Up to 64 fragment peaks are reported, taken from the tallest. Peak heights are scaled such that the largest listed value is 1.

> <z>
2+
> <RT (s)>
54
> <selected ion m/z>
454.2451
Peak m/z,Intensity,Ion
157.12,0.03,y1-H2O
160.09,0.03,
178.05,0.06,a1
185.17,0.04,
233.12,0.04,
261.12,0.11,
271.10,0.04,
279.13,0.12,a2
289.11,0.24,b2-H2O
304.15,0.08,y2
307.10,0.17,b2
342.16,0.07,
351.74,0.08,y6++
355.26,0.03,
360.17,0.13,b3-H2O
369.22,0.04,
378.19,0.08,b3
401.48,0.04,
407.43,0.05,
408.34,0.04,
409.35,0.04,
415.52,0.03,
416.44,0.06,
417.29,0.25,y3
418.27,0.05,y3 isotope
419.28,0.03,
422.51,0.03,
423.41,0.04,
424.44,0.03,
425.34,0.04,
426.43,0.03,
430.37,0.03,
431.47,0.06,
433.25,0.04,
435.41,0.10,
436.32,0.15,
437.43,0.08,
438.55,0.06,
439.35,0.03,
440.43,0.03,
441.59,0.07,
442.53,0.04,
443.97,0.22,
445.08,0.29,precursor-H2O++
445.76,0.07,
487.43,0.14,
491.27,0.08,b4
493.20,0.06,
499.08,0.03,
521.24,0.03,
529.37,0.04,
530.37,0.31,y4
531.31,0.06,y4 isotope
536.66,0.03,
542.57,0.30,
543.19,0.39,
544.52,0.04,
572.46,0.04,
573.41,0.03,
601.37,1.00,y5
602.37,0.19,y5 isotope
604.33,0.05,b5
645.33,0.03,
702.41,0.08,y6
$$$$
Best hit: [Acetyl]-YTALIER 0.85
Cleavages seen: 5 of 6
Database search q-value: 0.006
Order not shown by the fragments: E6-R7

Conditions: The proteins had been digested by trypsin. The experiment used LTQ Orbitrap Velos as its mass spectrometer. Low-resolution MS/MS; allow 0.5 m/z on fragment masses.